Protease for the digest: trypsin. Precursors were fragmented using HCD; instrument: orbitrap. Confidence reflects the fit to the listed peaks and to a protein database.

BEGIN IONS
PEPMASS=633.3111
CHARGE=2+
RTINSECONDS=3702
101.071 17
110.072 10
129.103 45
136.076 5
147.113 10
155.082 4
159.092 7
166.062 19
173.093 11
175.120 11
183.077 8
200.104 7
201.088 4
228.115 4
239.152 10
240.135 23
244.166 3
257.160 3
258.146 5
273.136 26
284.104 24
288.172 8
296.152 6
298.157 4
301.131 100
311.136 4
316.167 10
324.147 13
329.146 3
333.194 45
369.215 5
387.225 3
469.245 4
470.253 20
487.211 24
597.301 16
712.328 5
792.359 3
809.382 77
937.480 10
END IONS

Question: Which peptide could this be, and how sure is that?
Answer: EAQKPDTASYR
Probability: 99%

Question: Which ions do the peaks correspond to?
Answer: {"175.120": "y1", "597.301": "y5", "712.328": "y6", "809.382": "y7", "937.480": "y8", "469.245": "y8^2", "201.088": "b2", "329.146": "b3", "792.359": "y7-NH3", "183.077": "b2-H2O", "311.136": "b3-H2O", "173.093": "a2", "101.071": "imm(Q)", "136.076": "imm(Y)"}

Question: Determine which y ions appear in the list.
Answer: y1, y5, y6, y7 and y8.

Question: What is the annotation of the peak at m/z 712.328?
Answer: m/z 712.328: y6, the last 6 residues (DTASYR), charge 1+.